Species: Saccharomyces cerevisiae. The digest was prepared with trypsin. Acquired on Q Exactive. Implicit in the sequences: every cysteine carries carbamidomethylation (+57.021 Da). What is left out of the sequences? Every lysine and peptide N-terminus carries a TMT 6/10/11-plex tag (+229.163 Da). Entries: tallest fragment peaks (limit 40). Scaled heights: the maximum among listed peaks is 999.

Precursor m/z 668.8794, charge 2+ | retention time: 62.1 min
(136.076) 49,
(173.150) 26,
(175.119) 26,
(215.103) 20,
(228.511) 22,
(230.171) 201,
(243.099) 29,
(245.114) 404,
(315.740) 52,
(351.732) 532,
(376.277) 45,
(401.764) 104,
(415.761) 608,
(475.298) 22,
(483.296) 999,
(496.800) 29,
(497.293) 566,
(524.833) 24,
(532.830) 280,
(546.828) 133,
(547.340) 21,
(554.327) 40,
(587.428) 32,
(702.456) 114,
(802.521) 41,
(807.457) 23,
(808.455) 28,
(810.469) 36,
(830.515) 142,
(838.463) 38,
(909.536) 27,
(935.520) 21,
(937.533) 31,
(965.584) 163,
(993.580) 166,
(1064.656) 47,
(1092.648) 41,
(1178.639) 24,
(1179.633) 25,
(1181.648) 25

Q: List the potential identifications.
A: KDQYVPE
Confidence: fairly confident

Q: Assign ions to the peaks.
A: 497.293 (b4^2), 245.114 (y2), 230.171 (whole tag), 993.580 (b4), 965.584 (a4), 830.515 (b3), 546.828 (b5^2), 702.456 (b2), 136.076 (imm. Y), 1064.656 (a5), 802.521 (a3), 1092.648 (b5), 587.428 (b1)

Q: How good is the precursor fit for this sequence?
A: Theory gives m/z 668.8793; the error is then +0.2 ppm.

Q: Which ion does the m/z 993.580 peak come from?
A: The ion b4 accounts for m/z 993.580: the first 4 residues (KDQY), charge 1+.